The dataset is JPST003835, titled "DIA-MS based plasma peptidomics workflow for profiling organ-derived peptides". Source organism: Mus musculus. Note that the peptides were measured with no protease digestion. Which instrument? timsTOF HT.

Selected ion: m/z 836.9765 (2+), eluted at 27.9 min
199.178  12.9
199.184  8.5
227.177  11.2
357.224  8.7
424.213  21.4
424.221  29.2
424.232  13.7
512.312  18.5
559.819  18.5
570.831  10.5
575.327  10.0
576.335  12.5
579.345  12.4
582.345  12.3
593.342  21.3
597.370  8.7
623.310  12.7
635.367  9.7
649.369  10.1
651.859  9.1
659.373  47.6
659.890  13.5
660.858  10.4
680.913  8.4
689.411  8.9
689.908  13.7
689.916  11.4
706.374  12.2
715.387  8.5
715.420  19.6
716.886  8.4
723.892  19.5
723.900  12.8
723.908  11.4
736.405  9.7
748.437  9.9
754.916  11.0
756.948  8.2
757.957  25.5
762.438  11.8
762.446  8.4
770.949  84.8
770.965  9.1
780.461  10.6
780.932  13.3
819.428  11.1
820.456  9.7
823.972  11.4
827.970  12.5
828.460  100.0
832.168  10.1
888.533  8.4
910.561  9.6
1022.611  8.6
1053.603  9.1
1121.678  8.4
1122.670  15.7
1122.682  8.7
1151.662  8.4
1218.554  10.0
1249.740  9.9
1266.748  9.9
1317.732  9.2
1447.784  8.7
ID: IIEPSLRQLAQKYN [99%]
Mods: none
Chemical formula: C75H125N21O22
Error: +4.6 ppm
Matched intensity: 47%
Cleavages seen: 8 of 13
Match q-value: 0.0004
Protein match: Ubiquitin-ribosomal protein eL40 fusion protein (Uba52, P62984)
Measured neutral mass: 1671.938 Da
What each peak is:
a2+	199.178
b2+	227.177
internal SLR	357.224
y3+	424.221
y5+	623.310
y11++	659.373
b12-NH3++	680.913
b12++	689.411
b12++ M+1	689.908
b12++ M+1	689.916
y12-NH3++	715.387
y12++	723.892
y6+	736.405
b13-NH3++	762.438
b13++	770.949
p-H2O++	827.970
p-NH3++	828.460
b10+	1121.678
b10+ M+1	1122.682
b11+	1249.740
y11+	1317.732